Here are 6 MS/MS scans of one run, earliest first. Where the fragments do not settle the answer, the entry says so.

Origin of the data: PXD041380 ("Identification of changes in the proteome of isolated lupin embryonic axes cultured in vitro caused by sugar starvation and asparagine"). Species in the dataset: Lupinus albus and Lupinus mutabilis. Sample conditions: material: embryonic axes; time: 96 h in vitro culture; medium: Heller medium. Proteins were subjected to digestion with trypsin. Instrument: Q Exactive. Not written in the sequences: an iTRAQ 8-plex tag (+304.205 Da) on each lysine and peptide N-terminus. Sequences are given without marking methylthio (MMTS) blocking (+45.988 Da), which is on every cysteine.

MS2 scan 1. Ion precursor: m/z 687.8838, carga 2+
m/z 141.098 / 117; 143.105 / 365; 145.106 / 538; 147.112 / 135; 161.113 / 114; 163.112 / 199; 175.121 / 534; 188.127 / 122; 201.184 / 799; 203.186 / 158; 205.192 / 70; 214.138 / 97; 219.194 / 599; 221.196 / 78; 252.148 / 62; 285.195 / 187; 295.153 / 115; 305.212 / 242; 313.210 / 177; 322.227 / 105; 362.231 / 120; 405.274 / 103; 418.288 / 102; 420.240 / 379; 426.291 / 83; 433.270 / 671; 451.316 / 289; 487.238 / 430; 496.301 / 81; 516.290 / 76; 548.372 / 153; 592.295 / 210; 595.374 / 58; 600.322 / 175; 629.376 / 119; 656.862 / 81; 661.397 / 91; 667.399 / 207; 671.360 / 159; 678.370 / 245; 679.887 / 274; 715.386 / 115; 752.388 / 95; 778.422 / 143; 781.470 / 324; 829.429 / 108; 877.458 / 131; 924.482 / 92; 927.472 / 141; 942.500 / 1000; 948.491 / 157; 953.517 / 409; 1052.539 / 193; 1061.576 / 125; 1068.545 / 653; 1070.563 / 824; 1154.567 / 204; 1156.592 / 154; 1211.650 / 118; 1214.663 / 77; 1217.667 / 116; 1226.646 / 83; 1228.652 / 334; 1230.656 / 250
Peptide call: DGDSVVALHR with an M+2 precursor [99%]
Elemental formula: C51[13C]7H97N18[15N]O19 | Theoretical neutral mass: 1371.7413 Da
Assigned peaks:
y1: 175.121
y2-NH3: 295.153
tag ion: 305.212
b1: 420.240
y4: 496.301
b3: 592.295
y5: 595.374
precursor-NH3(2+): 678.370
y7: 781.470
b6: 877.458
b7: 948.491
y9: 953.517
b8: 1061.576

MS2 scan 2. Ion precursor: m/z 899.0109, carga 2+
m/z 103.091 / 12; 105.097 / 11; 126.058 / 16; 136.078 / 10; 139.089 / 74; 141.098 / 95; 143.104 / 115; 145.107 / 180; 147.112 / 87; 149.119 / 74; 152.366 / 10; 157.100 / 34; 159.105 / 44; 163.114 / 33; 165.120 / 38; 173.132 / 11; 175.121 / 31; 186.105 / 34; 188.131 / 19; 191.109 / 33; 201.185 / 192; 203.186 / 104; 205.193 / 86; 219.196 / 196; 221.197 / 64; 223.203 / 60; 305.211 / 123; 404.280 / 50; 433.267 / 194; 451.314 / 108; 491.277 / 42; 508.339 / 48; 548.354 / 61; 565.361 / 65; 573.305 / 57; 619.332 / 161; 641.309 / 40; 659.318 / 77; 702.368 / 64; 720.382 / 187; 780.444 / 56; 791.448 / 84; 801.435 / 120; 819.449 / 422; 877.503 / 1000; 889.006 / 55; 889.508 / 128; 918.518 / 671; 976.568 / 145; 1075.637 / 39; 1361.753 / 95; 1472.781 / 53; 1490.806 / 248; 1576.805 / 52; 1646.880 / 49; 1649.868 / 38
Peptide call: QGETVVPGGTGGK with an M+2 precursor [99%]
Elemental formula: C63[13C]14H131N21[15N]2O25 | Theoretical neutral mass: 1794.0097 Da
Assigned peaks:
tag ion: 305.211
b1: 433.267
y1: 451.314
y2: 508.339
y3: 565.361
b3: 619.332
b4-H2O: 702.368
b4: 720.382
y6: 780.444
b5-H2O: 801.435
b5: 819.449
y7: 877.503
precursor-H2O(2+): 889.006
precursor-NH3(2+): 889.508
b6: 918.518
y8: 976.568
y9: 1075.637

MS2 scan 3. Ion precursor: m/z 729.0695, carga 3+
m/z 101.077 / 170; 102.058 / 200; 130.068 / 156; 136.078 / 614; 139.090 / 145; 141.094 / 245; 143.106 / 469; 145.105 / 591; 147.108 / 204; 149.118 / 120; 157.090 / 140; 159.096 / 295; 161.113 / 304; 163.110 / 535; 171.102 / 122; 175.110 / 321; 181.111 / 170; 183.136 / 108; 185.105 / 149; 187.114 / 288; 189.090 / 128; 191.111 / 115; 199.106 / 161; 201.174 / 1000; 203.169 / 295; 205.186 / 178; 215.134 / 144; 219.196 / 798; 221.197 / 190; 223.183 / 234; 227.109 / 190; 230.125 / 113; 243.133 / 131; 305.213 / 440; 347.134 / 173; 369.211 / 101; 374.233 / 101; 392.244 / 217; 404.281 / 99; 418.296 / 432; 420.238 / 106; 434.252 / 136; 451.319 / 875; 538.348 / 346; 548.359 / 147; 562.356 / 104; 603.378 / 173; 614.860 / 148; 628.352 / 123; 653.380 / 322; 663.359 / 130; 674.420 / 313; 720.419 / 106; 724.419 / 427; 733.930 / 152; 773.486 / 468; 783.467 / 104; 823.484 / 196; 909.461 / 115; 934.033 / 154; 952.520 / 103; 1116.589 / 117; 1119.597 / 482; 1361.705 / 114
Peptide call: LGQAVSSGDLEVADSK with an M+1 precursor [99%]
Elemental formula: C79[13C]14H158N24[15N]2O33 | Theoretical neutral mass: 2183.1895 Da
Assigned peaks:
tag ion: 305.213
b1: 418.296
y1: 451.319
y2: 538.348
b3: 603.378
y3: 653.380
b4: 674.420
y4: 724.419
b5: 773.486
y5: 823.484
y6: 952.520
b9: 1119.597
b11: 1361.705

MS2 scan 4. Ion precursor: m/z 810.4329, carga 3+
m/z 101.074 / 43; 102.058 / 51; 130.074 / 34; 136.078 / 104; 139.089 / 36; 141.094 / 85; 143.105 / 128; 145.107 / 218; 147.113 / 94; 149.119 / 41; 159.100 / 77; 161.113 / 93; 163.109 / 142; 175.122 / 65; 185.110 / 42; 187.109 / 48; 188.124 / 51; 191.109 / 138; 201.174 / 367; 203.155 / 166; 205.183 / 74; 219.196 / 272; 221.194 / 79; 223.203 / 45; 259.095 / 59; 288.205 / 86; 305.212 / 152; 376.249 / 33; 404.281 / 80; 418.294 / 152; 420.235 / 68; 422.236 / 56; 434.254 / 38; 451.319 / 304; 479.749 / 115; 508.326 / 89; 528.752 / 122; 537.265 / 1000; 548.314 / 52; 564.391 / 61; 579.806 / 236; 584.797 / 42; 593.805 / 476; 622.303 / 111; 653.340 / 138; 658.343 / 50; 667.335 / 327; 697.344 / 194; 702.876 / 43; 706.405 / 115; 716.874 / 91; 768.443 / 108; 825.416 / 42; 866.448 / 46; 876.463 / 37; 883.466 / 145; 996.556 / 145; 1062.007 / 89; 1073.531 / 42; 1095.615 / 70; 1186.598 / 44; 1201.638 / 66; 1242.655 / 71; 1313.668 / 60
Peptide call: SSLNHDDIFVLDTESK with an M+1 precursor [99%]
Elemental formula: C92[13C]14H170N26[15N]2O36 | Theoretical neutral mass: 2427.2743 Da
Assigned peaks:
tag ion: 305.212
b5(2+): 422.236
y1: 451.319
b6(2+): 479.749
b7-NH3(2+): 528.752
b7(2+): 537.265
y7(2+): 548.314
b8-H2O(2+): 584.797
b8(2+): 593.805
b9(2+): 667.335
b4: 706.405
b10(2+): 716.874
y4: 768.443
y5-NH3: 866.448
y5: 883.466
y6: 996.556
y7: 1095.615
b8: 1186.598

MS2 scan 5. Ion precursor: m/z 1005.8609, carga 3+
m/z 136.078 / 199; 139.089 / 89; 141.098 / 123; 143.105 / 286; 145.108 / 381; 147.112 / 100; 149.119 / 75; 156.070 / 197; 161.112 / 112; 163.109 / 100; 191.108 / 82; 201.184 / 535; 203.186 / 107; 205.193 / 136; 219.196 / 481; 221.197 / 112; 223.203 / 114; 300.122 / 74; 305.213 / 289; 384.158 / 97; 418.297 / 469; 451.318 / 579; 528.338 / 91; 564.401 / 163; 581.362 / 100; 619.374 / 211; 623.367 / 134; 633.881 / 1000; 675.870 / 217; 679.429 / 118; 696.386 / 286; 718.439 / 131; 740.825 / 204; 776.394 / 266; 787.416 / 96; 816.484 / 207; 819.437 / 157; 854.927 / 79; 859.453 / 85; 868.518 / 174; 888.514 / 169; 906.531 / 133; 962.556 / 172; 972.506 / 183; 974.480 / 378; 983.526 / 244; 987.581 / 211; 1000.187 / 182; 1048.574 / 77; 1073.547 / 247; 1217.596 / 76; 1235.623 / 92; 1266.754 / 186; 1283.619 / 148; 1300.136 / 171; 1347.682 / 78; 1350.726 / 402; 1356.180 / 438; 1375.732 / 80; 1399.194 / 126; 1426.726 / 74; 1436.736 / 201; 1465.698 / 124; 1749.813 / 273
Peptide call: GTGVVTSVPSDAPDDYM[+15.9949]ALHDLK with an M+3 precursor [90%]
Elemental formula: C117[13C]14H210N32[15N]2O44S | Theoretical neutral mass: 3011.5371 Da
Assigned peaks:
Y immonium: 136.078
tag ion: 305.213
y1: 451.318
y2: 564.401
b4: 619.374
y3: 679.429
b5: 718.439
y4: 816.484
y12(2+): 854.927
b7-H2O: 888.514
b8-H2O: 987.581
b12: 1375.732

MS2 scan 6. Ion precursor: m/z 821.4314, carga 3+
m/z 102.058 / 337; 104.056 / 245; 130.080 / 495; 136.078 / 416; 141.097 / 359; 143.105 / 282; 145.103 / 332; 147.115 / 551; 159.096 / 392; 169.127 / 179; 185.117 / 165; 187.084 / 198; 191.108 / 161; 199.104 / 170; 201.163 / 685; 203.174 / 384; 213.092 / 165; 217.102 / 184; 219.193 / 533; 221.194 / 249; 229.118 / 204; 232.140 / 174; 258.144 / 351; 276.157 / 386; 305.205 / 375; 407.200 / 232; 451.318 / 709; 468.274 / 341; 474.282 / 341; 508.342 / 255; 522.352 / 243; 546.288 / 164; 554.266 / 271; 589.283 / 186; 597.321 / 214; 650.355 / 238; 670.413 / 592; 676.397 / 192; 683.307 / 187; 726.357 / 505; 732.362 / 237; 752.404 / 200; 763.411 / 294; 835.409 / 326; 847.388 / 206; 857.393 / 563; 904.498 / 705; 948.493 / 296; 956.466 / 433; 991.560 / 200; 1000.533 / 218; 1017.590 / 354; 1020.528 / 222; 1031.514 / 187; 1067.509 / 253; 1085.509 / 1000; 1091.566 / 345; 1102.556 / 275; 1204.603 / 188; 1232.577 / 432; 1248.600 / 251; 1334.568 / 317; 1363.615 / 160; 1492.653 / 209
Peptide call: NSVALDIIDFGEEDEGK with an M+3 precursor [80%]
Assigned peaks:
y1: 451.318
y2: 508.342
b4: 676.397
y4: 752.404
b6: 904.498
b7: 1017.590
y7: 1067.509